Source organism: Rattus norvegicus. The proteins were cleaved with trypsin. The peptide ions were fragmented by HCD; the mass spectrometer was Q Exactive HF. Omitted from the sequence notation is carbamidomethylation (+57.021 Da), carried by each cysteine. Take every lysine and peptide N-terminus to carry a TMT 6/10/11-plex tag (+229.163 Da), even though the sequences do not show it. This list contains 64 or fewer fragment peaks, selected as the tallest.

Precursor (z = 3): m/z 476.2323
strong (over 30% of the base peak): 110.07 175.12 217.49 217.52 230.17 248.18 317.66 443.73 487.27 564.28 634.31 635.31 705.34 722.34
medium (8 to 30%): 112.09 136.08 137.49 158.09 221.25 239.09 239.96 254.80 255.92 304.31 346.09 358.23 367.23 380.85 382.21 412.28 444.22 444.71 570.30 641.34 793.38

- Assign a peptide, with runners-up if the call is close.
  QEM[Oxidation]ASASSSQR [0.99]

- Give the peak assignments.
  y1+ 175.12, y5+ 564.28, y6+ 635.31, y7+ 722.34, y8+ 793.38, b1+ 358.23, b2+ 487.27, b3+ 634.31, b4+ 705.34, y1-NH3+ 158.09, immonium R-NH3 112.09, intact tag 230.17

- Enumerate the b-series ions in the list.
  b1, b2, b3 and b4.

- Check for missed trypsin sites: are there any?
  It has none.

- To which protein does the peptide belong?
  Heterogeneous nuclear ribonucleoprotein A1 (Hnrnpa1, P04256), residues 184 to 194 (not unique: other genes encoding it, 1).

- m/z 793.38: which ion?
  You are looking at y8+ at m/z 793.38, which corresponds to the last 8 residues (ASASSSQR), charge 1+.